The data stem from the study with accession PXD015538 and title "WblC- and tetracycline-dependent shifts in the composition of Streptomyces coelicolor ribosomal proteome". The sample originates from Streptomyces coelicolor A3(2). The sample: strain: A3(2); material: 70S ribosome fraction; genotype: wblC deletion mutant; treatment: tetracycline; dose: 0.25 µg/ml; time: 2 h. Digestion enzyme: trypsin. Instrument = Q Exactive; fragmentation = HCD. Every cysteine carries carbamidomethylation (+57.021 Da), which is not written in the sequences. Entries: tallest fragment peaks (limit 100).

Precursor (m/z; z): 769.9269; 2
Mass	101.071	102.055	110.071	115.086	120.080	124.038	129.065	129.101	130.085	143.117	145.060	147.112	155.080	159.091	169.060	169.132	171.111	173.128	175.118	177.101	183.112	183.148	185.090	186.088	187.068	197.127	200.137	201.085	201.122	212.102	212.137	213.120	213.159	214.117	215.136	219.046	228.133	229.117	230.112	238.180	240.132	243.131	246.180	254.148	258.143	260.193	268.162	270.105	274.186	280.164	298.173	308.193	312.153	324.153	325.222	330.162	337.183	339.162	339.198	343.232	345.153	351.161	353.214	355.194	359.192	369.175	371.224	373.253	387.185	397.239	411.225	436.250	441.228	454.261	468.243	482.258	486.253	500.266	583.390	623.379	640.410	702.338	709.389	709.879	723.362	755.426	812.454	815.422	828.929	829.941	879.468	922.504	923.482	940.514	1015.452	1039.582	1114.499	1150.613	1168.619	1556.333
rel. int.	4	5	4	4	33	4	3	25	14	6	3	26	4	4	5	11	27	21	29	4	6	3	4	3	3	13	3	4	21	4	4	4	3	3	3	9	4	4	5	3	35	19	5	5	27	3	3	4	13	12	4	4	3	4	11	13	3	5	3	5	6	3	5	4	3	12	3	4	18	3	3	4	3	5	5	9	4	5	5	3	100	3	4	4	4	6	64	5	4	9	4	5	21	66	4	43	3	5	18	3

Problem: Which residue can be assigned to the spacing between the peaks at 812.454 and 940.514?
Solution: They sit 128.060 apart, and that matches glutamine (Q) (residue mass 128.059).

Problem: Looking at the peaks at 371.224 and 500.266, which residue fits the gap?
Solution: The observed gap, 129.042, agrees with the residue mass of glutamate (E), 129.043.

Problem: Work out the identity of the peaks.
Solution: 175.118: y1 +R; 274.186: y2 +V; 373.253: y3 +V; 583.390: y5 +PL; 640.410: y6 +G; 755.426: y7 +D; 812.454: y8 +G; 940.514: y9 +Q; 1039.582: y10 +V; 1168.619: y11 +E; 171.111: b2 +IG; 258.143: b3 +S; 371.224: b4 +L; 500.266: b5 +E; 623.379: y6-NH3; 922.504: y9-H2O; 923.482: y9-NH3; 1150.613: y11-H2O; 240.132: b3-H2O; 353.214: b4-H2O; 482.258: b5-H2O; 709.389: b7-H2O; 143.117: a2; 343.232: a4; 145.060: int. GS; 155.080: int. GP; 173.128: int. SL-CO; 183.112: int. SL-H2O; 186.088: int. QG; 200.137: int. VQ-CO; 201.122: int. SL; 213.159: int. LV; 215.136: int. LE-CO; 228.133: int. VQ; 229.117: int. EV; 243.131: int. LE; 268.162: int. GPL; 270.105: int. DGP; 312.153: int. SLE-H2O; 330.162: int. SLE; 387.185: int. GSLE; 101.071: imm. Q; 102.055: imm. E

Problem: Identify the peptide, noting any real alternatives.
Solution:
* IGSLEVQGDGPLVVR - 0.99

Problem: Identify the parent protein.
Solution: Ribosome hibernation promoting factor (hpf, Q9KYX2), residues 168 to 182.

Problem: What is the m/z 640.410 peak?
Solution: The peak at m/z 640.410 is y6: the last 6 residues (GPLVVR), charge 1+.

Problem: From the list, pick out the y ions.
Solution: y1, y2, y3, y5, y6, y7, y8, y9, y10 and y11.